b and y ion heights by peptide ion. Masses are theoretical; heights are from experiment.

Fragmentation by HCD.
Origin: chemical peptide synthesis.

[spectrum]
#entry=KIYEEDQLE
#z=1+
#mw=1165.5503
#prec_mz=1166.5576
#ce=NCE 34
778.362,100 = b6
906.420,50 = b7
663.335,42 = b5
1019.504,39 = b8
534.292,31 = b4
405.250,27 = b3
242.186,15 = b2
261.145,10 = y2
148.060,9 = y1
389.203,5 = y3
925.379,5 = y7
504.230,4 = y4
633.273,3 = y5
1038.463,2 = y8

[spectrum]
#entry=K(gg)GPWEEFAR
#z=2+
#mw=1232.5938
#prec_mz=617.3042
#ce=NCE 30
934.442,100 = y7
991.463,63 = y8
467.725,45 = y7(2+)
651.310,28 = y5
300.167,23 = b2
522.267,19 = y4
175.119,18 = y1
837.389,17 = y6
393.224,11 = y3
246.156,5 = y2
583.299,5 = b4
712.341,5 = b5
496.235,3 = y8(2+)
841.384,3 = b6
1059.489,3 = b8
397.219,2 = b3

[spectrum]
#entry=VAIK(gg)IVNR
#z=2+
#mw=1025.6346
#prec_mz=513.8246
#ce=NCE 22
428.772,100 = y6(2+)
743.452,40 = y5
501.314,39 = y4
289.162,24 = y2
464.290,24 = y7(2+)
388.230,23 = y3
856.536,21 = y6
526.335,19 = b4
639.419,18 = b5
171.113,17 = b2
738.487,15 = b6
175.119,13 = y1
284.197,9 = b3
372.230,8 = y5(2+)
852.530,5 = b7

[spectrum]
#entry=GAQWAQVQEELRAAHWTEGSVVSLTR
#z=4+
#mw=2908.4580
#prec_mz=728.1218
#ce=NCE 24
885.121,100 = y23(3+)
823.094,91 = y22(3+)
799.415,45 = y21(3+)
257.124,33 = b3
575.351,24 = y5
756.729,24 = y20(3+)
476.283,22 = y4
129.066,17 = b2
757.392,17 = y14(2+)
443.204,16 = b4
514.241,14 = b5
723.706,10 = y19(3+)
818.473,10 = y8
927.807,10 = y24(3+)
947.516,9 = y9
1048.563,7 = y10
1118.530,7 = b20(2+)
389.251,5 = y3
686.354,5 = y12(2+)
1168.064,5 = b21(2+)
175.119,3 = y1
288.179,3 = y5(2+)
617.825,3 = y11(2+)
642.299,3 = b6
674.420,3 = y6
681.020,3 = y18(3+)
741.368,3 = b7
835.442,3 = y15(2+)
891.984,3 = y16(2+)
912.456,3 = b25(3+)
956.505,3 = y17(2+)
998.469,3 = b9
1085.056,3 = y19(2+)
276.167,2 = y2
761.452,2 = y7
812.068,2 = b22(3+)

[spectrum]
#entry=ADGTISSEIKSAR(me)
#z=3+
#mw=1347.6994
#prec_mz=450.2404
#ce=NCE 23
581.825,100 = y11(2+)
502.790,60 = y9(2+)
446.248,40 = y8(2+)
639.338,35 = y12(2+)
187.071,18 = b2
553.314,13 = y10(2+)
891.489,7 = y8
402.732,6 = y7(2+)
475.299,4 = y4
804.457,4 = y7
244.093,3 = b3
294.695,3 = y5(2+)
347.204,3 = y3
588.383,3 = y5
345.140,2 = b4
717.425,2 = y6
1004.573,1 = y9

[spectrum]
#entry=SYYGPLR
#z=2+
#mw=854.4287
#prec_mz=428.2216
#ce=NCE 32
605.341,100 = y5
442.277,48 = y4
175.119,10 = y1
251.103,8 = b2
385.256,8 = y3
768.404,3 = y6

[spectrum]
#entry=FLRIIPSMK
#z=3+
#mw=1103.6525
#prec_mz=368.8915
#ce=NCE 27
462.238,100 = y4
530.345,73 = b4
417.261,62 = b3
365.185,34 = y3
278.153,29 = y2
231.623,28 = y4(2+)
147.113,23 = y1
479.299,23 = y8(2+)
643.429,18 = b5
265.676,9 = b4(2+)
422.757,9 = y7(2+)
209.134,7 = b3(2+)
261.160,3 = b2
575.322,2 = y5
827.514,2 = b7

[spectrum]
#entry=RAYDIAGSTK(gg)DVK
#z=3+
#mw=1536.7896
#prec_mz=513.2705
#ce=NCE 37
506.236,100 = b4
619.320,34 = b5
848.447,19 = y7
147.113,15 = y1
246.181,14 = y2
919.484,9 = y8
791.426,8 = y6
690.357,7 = b6
603.346,6 = y4
704.394,6 = y5
747.378,6 = b7
391.209,5 = b3
361.208,4 = y3
345.682,2 = b6(2+)
691.352,2 = y12(2+)
834.410,2 = b8

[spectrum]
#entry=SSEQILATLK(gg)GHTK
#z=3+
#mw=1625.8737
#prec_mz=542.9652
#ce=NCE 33
969.548,100 = y8
684.379,86 = y5
898.510,76 = y7
442.241,69 = y4
1082.632,56 = y9
175.071,53 = b2
541.819,49 = y9(2+)
797.463,48 = y6
485.277,46 = y8(2+)
449.759,35 = y7(2+)
598.362,35 = y10(2+)
770.428,28 = y13(2+)
147.113,27 = y1
432.173,27 = b4
248.160,24 = y2
726.912,21 = y12(2+)
385.219,15 = y3
662.391,15 = y11(2+)
399.235,13 = y6(2+)
545.257,13 = b5
1195.716,12 = y10
304.114,10 = b3
342.693,5 = y5(2+)
658.341,5 = b6

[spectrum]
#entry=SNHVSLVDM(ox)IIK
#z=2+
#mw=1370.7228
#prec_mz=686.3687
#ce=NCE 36
339.141,100 = b3
934.528,26 = y8
147.113,25 = y1
438.210,25 = b4
260.197,21 = y2
852.421,14 = b8
520.316,10 = y4
737.394,10 = b7
999.456,10 = b9
525.242,9 = b5
1033.596,9 = y9
638.326,8 = b6
373.281,7 = y3
635.343,7 = y5
734.412,7 = y6
426.714,6 = b8(2+)
585.831,5 = y10(2+)
847.496,5 = y7
202.082,3 = b2
500.232,2 = b9(2+)
1112.541,2 = b10

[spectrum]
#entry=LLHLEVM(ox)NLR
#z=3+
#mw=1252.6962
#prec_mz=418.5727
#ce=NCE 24
402.246,100 = y3
606.361,70 = b5
549.281,61 = y4
705.429,44 = b6
570.813,28 = y9(2+)
364.234,25 = b3
288.203,21 = y2
514.271,21 = y8(2+)
175.119,18 = y1
324.679,15 = y5(2+)
275.144,13 = y4(2+)
477.318,13 = b4
303.684,12 = b5(2+)
648.350,10 = y5
426.736,7 = b7(2+)
890.476,7 = y7
227.175,6 = b2
353.218,5 = b6(2+)
777.392,4 = y6
852.465,2 = b7
966.508,2 = b8
445.742,1 = y7(2+)

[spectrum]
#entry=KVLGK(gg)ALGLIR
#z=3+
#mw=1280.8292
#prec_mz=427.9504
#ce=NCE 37
458.309,100 = y4
571.393,49 = y5
642.430,40 = y6
175.119,37 = y1
288.203,12 = y2
401.287,11 = y3
228.171,6 = b2
341.255,6 = b3
711.451,5 = b6
884.568,5 = y7
941.589,5 = y8
356.229,4 = b6(2+)
398.276,3 = b4
441.282,3 = b8(2+)
640.414,3 = b5
554.366,2 = b10(2+)
442.787,1 = y7(2+)